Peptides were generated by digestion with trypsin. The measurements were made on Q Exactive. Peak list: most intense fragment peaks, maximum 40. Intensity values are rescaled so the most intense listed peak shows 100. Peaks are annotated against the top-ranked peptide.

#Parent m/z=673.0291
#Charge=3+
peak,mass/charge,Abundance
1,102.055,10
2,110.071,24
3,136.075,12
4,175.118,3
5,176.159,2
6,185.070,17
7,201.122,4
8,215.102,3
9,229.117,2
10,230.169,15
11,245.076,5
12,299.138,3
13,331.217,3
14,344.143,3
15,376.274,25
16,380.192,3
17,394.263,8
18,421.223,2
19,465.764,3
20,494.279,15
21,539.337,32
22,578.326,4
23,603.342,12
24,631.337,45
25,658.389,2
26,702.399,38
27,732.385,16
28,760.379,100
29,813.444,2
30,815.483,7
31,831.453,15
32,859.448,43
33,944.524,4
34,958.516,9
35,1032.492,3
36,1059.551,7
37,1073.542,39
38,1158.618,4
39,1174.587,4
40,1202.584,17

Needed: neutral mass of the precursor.
Mass (neutral) 2016.065 Da, computed as (m/z − 1.00728) × 3.

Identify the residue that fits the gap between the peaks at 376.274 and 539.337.
Difference 163.063, in line with tyrosine (Y) (residue mass 163.063).

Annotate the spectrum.
- b4, 760.379
- b3, 631.337
- b5, 859.448
- b7, 1073.542
- y3, 702.399
- y2, 539.337
- y1, 376.274
- imm(H), 110.071
- b8, 1202.584
- a4, 732.385
- intact tag, 230.169
- a5, 831.453
- b2, 494.279
- imm(Y), 136.075
- a3, 603.342
- imm(E), 102.055
- b6, 958.516
- y4, 815.483
- y6, 1059.551
- int(DE), 245.076
- a8, 1174.587
- y5, 944.524
- int(EV-CO), 201.122
- y7, 1158.618
- int(VD), 215.102
- b1, 331.217
- int(VDE), 344.143
- int(EV), 229.117
- b5-H2O^2+, 421.223

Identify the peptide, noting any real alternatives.
- [TMT6plex]-TYHEVVDEIYYK[TMT6plex] (confidence 99%)

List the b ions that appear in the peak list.
b1, b2, b3, b4, b5, b6, b7 and b8.

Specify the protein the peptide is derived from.
Pre-mRNA-splicing factor 38 (NEMVEDRAFT_v1g199548, A7RN21), residues 52 to 63.